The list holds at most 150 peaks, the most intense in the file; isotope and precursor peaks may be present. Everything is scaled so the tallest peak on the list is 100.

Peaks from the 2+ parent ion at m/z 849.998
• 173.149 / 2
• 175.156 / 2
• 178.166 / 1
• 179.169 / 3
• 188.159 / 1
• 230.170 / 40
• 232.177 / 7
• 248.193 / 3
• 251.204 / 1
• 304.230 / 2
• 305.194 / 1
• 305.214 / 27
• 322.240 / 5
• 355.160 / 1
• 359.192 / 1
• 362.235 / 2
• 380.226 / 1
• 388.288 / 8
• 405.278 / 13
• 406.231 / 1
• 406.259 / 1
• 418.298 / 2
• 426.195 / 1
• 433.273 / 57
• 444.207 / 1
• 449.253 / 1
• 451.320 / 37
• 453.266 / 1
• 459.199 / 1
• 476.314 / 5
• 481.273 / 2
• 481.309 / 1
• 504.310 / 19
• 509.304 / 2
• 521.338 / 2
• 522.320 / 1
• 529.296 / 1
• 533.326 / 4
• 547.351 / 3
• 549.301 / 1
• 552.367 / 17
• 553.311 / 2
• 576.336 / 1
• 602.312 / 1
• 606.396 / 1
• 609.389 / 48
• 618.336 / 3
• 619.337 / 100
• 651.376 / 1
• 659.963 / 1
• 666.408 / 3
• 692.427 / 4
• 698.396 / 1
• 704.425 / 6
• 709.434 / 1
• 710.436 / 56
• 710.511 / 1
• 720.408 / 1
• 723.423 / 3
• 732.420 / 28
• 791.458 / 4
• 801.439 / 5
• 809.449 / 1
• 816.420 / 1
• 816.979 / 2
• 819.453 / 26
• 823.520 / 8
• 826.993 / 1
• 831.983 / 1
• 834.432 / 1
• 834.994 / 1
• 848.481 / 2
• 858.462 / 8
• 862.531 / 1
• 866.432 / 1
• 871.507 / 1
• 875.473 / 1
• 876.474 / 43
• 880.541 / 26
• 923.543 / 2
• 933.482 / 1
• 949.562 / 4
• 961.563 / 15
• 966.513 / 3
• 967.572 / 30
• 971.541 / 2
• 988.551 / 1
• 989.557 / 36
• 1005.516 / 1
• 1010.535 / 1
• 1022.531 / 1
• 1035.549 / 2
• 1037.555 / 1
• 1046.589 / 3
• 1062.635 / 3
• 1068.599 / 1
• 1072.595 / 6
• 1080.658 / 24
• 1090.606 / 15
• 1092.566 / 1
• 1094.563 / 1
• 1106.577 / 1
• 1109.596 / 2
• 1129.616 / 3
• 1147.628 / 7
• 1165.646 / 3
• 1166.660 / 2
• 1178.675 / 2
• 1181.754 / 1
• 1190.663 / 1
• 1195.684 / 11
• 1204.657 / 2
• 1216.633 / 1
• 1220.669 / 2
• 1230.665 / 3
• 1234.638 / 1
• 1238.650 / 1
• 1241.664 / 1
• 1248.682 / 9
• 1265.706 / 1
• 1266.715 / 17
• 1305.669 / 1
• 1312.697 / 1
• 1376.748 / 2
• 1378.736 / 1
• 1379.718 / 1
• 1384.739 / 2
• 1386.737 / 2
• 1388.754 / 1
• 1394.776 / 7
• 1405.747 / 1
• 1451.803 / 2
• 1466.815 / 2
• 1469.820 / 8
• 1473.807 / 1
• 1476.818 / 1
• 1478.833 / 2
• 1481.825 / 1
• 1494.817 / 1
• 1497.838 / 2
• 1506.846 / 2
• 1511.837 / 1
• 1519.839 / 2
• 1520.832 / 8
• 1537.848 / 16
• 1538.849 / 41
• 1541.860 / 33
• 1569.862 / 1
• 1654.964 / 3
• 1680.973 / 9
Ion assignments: y1 +K(+304.21) = 451.320 | y2 +T = 552.367 | y3 +G = 609.389 | y4 +T = 710.436 | y5 +I = 823.520 | y6 +G = 880.541 | y7 +S = 967.572 | y8 +L = 1080.658 | y9 +D = 1195.684 | y10 +A = 1266.715 | b1 +(+304.21)-Q = 433.273 | b2 +A = 504.310 | b3 +D = 619.337 | b4 +L = 732.420 | b5 +S = 819.453 | b6 +G = 876.474 | b7 +I = 989.557 | b8 +T = 1090.606 | b9 +G = 1147.628 | b10 +T = 1248.682 | y4-H2O = 692.427 | y6-H2O = 862.531 | y7-H2O = 949.562 | b3-NH3 = 602.312 | b5-H2O = 801.439 | b6-H2O = 858.462 | b7-H2O = 971.541 | b8-H2O = 1072.595 | b9-H2O = 1129.616 | b10-H2O = 1230.665 | a1 = 405.278 | a2 = 476.314 | a4 = 704.425 | a5 = 791.458 | a6 = 848.481 | a7 = 961.563 | int SGIT = 359.192 | cleaved tag = 305.214
Best match: (+304.21)-QADLSGITGTK(+304.21) (prob. 99%)
PTMs: a TMTpro tag on the N-terminus and a TMTpro tag on K11; Monoisotopic mass: 1697.9809 Da; Cleavages seen: 10 of 10; Neutral mass: 1697.981 Da

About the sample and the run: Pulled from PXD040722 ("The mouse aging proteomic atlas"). Taxon: Mus musculus. Proteolysis: trypsin. Instrument: Orbitrap Fusion Lumos.